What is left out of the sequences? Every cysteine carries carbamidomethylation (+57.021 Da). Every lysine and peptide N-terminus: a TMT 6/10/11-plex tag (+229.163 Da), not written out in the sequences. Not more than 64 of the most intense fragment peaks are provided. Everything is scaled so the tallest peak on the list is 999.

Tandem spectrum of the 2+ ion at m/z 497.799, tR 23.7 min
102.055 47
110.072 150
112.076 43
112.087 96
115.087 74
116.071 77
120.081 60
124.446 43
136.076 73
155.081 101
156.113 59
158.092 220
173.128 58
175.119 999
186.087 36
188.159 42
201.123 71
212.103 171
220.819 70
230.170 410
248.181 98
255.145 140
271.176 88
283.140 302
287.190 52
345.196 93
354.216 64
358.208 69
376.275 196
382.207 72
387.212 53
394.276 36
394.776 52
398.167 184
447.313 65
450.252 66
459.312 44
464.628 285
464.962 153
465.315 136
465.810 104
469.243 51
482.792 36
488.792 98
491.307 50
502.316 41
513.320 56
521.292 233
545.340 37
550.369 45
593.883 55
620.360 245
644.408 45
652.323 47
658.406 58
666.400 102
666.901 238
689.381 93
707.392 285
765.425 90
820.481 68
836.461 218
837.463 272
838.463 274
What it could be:
* GYAVSLR - 0.99
Modified residues: only the fixed ones | Chemical formula: C42[13C]4H76N11[15N]O12 | Calculated monoisotopic mass: 993.5810 Da | Bond coverage: 6 of 6 | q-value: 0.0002 | Order not shown by the fragments: none
Identified fragments: [(112.087, "immonium R-NH3"), (136.076, "immonium Y"), (158.092, "y1-NH3"), (175.119, "y1"), (230.170, "tag ion"), (271.176, "y2-NH3"), (287.190, "b1"), (358.208, "y3-NH3"), (450.252, "b2"), (488.792, "precursor-H2O 2+"), (521.292, "b3"), (545.340, "y5"), (620.360, "b4"), (689.381, "b5-H2O"), (707.392, "b5"), (820.481, "b6")]

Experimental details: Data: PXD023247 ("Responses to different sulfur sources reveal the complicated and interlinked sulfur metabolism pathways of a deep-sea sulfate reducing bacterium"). organism=Oceanidesulfovibrio marinus. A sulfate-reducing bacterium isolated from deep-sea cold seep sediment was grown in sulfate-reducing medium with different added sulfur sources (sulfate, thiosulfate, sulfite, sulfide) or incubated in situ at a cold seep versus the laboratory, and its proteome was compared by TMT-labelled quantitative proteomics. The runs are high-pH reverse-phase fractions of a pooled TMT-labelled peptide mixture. Recorded for this sample: run type: fraction series; strain: CS1; material: cells. Digestion of the proteins employed trypsin. The peptide ions were fragmented by HCD; the mass spectrometer was Q Exactive Plus.